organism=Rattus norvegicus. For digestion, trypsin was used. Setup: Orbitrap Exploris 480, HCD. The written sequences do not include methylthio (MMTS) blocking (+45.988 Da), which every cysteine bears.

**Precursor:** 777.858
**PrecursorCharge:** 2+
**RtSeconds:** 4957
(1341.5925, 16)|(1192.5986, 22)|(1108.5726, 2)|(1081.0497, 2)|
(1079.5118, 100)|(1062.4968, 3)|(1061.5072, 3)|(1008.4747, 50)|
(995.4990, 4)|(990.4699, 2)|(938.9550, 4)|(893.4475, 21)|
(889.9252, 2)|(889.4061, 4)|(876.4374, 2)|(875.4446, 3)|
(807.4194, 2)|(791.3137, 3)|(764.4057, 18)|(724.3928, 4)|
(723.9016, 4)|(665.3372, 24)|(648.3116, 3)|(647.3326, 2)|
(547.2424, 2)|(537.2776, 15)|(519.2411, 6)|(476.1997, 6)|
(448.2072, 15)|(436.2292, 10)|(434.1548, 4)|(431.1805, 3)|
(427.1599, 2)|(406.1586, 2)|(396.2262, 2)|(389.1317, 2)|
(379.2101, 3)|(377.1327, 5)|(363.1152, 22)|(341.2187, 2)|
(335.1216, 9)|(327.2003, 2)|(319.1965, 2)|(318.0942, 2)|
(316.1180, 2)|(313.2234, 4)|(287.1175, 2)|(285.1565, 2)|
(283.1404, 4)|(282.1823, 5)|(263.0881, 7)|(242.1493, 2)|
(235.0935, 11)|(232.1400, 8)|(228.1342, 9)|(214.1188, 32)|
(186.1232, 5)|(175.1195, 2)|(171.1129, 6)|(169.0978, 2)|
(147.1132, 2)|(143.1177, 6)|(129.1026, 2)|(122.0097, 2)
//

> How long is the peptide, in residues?
Length: 15 residues.

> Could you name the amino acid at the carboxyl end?
Residue: arginine (R).

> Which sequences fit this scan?
  GGVCIADEVQTGFGR [99%]

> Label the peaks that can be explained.
y1 (175.1195), a3 (186.1232), b3 (214.1188), VQ internal (228.1342), y2 (232.1400), CI-CO internal (235.0935), CI internal (263.0881), a4 (335.1216), b4 (363.1152), y3 (379.2101), y4 (436.2292), a5 (448.2072), b5 (476.1997), a6 (519.2411), y5 (537.2776), b6 (547.2424), y6-H2O (647.3326), y6-NH3 (648.3116), y6 (665.3372), y7 (764.4057), b8 (791.3137), y8-H2O (875.4446), y8 (893.4475), y9-H2O (990.4699), y9 (1008.4747), y10-H2O (1061.5072), y10 (1079.5118), y11 (1192.5986), y12 (1341.5925)

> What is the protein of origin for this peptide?
Alanine--glyoxylate aminotransferase 2, mitochondrial (Agxt2, Q64565), residues 312 to 326.

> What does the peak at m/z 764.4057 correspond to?
The signal at m/z 764.4057 is annotated y7: the last 7 residues (VQTGFGR), charge 1+.

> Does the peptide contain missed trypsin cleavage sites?
No.

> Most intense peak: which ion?
Peak m/z 1079.5118 -> y10: the last 10 residues (ADEVQTGFGR), charge 1+.